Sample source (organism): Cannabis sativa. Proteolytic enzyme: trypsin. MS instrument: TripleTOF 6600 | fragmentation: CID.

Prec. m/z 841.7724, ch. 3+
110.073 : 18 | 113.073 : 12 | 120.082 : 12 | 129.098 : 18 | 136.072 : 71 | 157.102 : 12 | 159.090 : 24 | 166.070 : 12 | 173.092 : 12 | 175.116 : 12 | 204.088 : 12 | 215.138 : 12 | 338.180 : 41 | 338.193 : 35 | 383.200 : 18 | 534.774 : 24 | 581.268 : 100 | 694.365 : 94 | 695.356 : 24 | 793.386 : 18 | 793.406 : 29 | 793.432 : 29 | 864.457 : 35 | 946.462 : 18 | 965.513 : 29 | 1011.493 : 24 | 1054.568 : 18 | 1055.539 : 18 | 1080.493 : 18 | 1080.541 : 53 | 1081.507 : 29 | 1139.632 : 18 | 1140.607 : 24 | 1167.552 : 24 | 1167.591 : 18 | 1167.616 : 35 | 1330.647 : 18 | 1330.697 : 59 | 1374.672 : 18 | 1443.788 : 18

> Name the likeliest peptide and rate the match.
VGSIADRPSGGGLYLDTAVLGADYR
Confidence: 99%

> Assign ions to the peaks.
mz,ion
175.116,y1
338.180,y2
581.268,y5
694.365,y6
793.432,y7
864.457,y8
965.513,y9
1080.541,y10
1140.607,y22^2
157.102,b2
1054.568,b12
1167.616,b13
1330.697,b14
1443.788,b15
129.098,a2
1139.632,a13
173.092,int(TA)

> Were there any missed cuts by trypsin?
Zero.

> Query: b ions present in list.
b2, b12, b13, b14 and b15.

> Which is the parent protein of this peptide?
L-ascorbate oxidase homolog (LOC115698911, A0AB40EA70), residues 399 to 423.